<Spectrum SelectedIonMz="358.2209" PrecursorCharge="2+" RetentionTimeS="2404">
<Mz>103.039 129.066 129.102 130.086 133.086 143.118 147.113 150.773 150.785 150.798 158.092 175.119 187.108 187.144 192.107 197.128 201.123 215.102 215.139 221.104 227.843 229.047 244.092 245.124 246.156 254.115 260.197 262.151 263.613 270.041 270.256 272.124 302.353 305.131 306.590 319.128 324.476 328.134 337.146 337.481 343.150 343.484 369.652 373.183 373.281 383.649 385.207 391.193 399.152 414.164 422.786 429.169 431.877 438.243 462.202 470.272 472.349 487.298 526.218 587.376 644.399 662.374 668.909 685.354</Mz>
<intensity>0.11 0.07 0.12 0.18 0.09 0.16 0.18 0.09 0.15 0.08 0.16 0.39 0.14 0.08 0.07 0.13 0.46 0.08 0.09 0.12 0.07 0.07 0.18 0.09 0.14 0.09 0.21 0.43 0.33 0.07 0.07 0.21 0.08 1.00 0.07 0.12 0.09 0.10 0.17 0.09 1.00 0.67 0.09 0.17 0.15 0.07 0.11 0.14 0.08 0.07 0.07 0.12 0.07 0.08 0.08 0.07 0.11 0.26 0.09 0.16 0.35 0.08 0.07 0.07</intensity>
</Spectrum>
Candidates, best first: {"AGDVLIK": "98%"}
Modifications: none; Calculated monoisotopic mass: 714.4276 Da; Bonds covered: 6 of 6; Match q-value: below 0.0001; Observed mass: 714.427 Da
Fragment ions:
ion	m/z
y6	644.399
y2	260.197
y1	147.113
b3	244.092
y1-NH3	130.086
y5	587.376
y3	373.281
y1-H2O	129.102
y4	472.349
b2	129.066

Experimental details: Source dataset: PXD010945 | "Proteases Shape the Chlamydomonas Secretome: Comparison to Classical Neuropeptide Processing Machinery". The sample originates from Chlamydomonas reinhardtii. Sample details: material: soluble secretome of mating gametes; extract: SDS-PAGE gel slice, tryptic digest. Proteolytic enzyme: trypsin. For these measurements the instrument was Orbitrap Fusion.